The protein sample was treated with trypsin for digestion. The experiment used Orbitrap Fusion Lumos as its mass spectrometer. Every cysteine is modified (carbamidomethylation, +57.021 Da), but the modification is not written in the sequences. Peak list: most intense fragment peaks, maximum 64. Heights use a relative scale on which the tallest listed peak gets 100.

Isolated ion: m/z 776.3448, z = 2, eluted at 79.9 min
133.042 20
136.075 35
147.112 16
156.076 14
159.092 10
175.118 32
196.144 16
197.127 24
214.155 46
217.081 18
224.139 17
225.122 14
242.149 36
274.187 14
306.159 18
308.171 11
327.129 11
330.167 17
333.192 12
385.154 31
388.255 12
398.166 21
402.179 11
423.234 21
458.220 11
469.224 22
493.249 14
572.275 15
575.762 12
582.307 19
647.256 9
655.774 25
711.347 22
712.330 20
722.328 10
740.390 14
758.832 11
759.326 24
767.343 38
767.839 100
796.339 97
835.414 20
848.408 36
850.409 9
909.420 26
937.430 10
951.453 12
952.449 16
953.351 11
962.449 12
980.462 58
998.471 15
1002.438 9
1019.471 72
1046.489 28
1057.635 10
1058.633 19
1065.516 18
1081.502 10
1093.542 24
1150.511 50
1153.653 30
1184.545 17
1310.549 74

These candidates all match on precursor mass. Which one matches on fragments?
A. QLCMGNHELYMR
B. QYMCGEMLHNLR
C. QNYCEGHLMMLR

Answer A: QLCMGNHELYMR.

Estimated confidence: 0.99
Assignments: 175.118 y1 | 306.159 y2 | 469.224 y3 | 582.307 y4 | 711.347 y5 | 848.408 y6 | 962.449 y7 | 1019.471 y8 | 1150.511 y9 | 575.762 y9^2 | 1310.549 y10 | 655.774 y10^2 | 242.149 b2 | 402.179 b3 | 1002.438 y8-NH3 | 647.256 y10-NH3^2 | 224.139 b2-H2O | 225.122 b2-NH3 | 385.154 b3-NH3 | 953.351 b8-NH3 | 214.155 a2 | 767.343 parent-H2O^2 | 767.839 parent-NH3^2 | 133.042 imm. C(cam) | 136.075 imm. Y